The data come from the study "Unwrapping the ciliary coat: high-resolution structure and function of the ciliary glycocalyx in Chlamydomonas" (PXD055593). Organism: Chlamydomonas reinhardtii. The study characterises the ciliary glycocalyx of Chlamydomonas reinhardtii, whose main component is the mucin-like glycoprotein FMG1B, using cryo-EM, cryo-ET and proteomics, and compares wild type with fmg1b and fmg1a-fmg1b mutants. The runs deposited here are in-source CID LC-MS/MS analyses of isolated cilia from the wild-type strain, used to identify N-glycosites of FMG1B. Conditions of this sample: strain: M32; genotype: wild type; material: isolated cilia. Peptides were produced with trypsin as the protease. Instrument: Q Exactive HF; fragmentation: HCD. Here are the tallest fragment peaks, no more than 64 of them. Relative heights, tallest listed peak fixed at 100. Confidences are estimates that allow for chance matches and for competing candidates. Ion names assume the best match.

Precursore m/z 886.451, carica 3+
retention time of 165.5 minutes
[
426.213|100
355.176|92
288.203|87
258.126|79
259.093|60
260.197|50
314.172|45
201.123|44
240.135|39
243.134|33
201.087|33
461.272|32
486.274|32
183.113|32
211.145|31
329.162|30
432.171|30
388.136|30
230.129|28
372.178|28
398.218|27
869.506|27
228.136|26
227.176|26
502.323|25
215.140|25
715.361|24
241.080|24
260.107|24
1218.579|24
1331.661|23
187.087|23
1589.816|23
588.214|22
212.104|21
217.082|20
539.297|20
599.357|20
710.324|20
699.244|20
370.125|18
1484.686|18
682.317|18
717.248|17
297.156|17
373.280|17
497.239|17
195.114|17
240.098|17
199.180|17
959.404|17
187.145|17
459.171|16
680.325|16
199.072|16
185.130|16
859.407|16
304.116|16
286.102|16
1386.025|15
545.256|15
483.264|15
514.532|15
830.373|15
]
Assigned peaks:
mz,ion
426.213,b4
355.176,b3
260.197,y2
329.162,internal-AWA
432.171,internal-SSEQ
388.136,internal-EEE
372.178,internal-LEE
398.218,a4
502.323,y4
1218.579,y10
1331.661,y11
539.297,b5
370.125,internal-EEE-H2O
373.280,y3
187.145,y3(2+)
459.171,internal-EEAE
304.116,internal-SSE
286.102,internal-SSE-H2O
Proposed peptide: PAWALSSEQVEKLEEAEEEELLK 0.90
Chemical formula: C117H185N27O43
Monoisotopic mass: 2656.3120 Da
Cleavages seen: 8 of 22
Source protein: Uncharacterized protein (CHLRE_10g458600v5, A0A2K3DBQ1)
Protein positions: 251-273
Organism: Chlamydomonas reinhardtii
Order not shown by the fragments: P1-W3, S6-K12, E14-E19, L22-K23